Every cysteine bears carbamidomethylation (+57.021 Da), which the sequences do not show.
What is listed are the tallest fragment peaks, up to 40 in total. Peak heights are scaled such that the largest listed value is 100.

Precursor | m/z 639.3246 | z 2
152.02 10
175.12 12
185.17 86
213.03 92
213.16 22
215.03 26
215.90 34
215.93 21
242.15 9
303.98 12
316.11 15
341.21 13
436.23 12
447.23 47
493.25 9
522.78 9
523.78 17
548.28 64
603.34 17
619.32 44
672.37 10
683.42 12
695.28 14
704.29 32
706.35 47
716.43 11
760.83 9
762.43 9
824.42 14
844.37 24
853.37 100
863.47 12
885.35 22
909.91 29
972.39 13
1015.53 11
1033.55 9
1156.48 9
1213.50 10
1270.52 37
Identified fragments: 316.11 b(3), 603.34 y(6), 716.43 y(7), 863.47 y(8)
Best candidate: AEDVM[Oxidation]IGTQVAK
How sure: 0.90
Modifications: oxidation on M5; Elemental formula: C53H92N14O20S; Precursor error: +1.1 ppm; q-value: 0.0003; Source protein: Prostaglandin reductase 1 (ptgr1.1, Q5PRB9); Position in protein: 60-71; Species: Danio rerio; Residues the ladder does not order: A1-D3, G7-K12

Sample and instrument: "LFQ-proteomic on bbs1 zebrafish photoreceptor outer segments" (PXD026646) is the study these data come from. Origin (species): Danio rerio. Recorded for this sample: material: photoreceptor outer segments (retina); genotype: bbs1 knockout; time: adult, 5 months; extract: sucrose gradient enriched outer segments. The digest was prepared with trypsin. Instrument and fragmentation method: Q Exactive HF, HCD.